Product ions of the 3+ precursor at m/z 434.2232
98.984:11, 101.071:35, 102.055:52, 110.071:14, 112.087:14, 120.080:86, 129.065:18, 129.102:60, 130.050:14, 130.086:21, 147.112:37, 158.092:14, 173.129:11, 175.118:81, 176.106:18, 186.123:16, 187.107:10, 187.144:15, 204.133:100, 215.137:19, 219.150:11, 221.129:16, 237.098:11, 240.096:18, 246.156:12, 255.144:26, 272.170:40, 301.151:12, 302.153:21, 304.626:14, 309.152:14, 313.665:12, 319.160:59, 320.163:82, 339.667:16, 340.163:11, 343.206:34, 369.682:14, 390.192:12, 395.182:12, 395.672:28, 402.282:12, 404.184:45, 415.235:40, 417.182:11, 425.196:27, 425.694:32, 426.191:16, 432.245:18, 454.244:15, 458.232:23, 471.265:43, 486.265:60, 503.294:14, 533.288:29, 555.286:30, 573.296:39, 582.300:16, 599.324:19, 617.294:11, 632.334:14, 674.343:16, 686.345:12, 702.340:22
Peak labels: {"y1": 175.118, "b4": 486.265, "immonium E": 102.055, "y4": 471.265, "y2": 272.170, "b5": 573.296, "immonium Q": 101.071, "y3": 343.206, "b5-H2O": 555.286, "y2-NH3": 255.144, "b6": 702.340, "y5": 599.324, "y5-NH3": 582.300, "a6": 674.343, "b3²⁺": 186.123, "y4-NH3": 454.244, "y1-NH3": 158.092, "immonium R-NH3": 112.087}
Possible identities:
1. RITDSEQQAPR [0.99]
Modified residues: none
Monoisotopic mass: 1299.6531 Da
Error: -4.1 ppm
Cleavages seen: 8 of 10
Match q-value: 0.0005
Protein's organism: Nitrospira moscoviensis
Precursor neutral mass: 1299.648 Da

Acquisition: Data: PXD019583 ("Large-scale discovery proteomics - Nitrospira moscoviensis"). Species: Nitrospira moscoviensis. Experimental condition: run type: fraction series; strain: M-1; genome: NZ_CP011801.1; material: cells; medium: NOB mineral salts medium with nitrite; setting: membrane bioreactor, steady state; extract: soluble protein fraction, high pH reversed-phase fractionated; fraction: high pH fraction 1. Digestion enzyme: trypsin. MS used: Q Exactive.